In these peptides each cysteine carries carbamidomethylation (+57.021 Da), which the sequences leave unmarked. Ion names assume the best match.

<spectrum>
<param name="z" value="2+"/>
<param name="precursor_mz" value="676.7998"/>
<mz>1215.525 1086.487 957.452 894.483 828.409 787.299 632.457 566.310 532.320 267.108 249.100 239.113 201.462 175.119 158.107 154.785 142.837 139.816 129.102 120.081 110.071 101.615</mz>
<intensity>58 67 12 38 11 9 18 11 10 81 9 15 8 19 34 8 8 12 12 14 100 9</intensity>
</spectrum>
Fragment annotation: y1 175.119, y4 566.310, y6 828.409, y7 957.452, y8 1086.487, y9 1215.525, b2 267.108, b6 787.299, b2-18 249.100, a2 239.113, H immonium 110.071, F immonium 120.081
Top hit: HEEEFDLFMR - 99%
Mods: none
Elemental formula: C60H85N15O19S
Mass error: -1.2 ppm
Species: Homo sapiens

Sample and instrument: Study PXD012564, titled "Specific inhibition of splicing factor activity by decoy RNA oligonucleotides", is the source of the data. Sample source (organism): Homo sapiens. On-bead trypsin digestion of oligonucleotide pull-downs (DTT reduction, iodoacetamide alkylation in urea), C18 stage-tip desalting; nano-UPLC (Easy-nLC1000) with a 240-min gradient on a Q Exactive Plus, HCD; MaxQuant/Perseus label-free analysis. The sample: strain: HEK293; material: nuclear extract; extract: biotinylated RNA oligonucleotide pull-down. Proteins were cut into peptides with trypsin. Processing: isotope clusters collapsed and converted to charge 1; other peaks left as measured.